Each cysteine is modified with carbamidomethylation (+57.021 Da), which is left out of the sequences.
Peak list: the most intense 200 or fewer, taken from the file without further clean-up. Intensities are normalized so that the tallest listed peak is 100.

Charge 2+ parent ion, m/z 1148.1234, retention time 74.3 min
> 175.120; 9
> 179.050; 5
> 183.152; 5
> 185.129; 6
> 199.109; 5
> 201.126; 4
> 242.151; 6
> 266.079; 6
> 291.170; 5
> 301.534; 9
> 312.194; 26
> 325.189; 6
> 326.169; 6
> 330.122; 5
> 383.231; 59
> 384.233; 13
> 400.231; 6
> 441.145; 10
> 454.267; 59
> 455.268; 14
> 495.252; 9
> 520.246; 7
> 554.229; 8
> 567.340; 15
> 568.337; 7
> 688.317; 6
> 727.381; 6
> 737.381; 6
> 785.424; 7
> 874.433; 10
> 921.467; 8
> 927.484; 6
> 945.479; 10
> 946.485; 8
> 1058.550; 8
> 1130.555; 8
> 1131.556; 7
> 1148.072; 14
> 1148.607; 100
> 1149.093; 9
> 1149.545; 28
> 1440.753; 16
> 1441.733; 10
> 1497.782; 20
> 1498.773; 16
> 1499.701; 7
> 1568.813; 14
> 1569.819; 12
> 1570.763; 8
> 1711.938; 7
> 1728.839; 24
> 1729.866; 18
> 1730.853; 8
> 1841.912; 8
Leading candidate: [Formyl]-GLIAAICAGPTALLAHEIGFGSK (90%)
Modified residues: formylation on the N-terminus
Bonds covered: 14 of 22
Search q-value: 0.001
Stretches of unproven order: G1-L2, P10-L13, E17-I18, G19-F20, G21-K23
Ions assigned:
383.231  b4
454.267  b5
312.194  b3
1728.839  y17
1497.782  y15
1440.753  y14
567.340  b6
1568.813  y16
455.268  b5+i
384.233  b4+i
1569.819  y16+i
874.433  y8
945.479  y9
495.252  y5
921.467  y18^2
1058.550  y10
946.485  y9+i
727.381  b7
185.129  int(IA)
737.381  y7
927.484  y9-H2O
291.170  y3
199.109  b2

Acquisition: This sample is of Homo sapiens origin. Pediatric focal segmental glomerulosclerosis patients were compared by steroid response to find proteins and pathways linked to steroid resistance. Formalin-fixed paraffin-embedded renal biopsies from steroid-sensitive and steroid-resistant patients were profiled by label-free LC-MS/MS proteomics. Conditions of this sample: material: kidney biopsy, formalin-fixed paraffin-embedded; clinical group: focal segmental glomerulosclerosis (children). The peptides result from digestion with trypsin. Instrument: Q Exactive HF, HCD.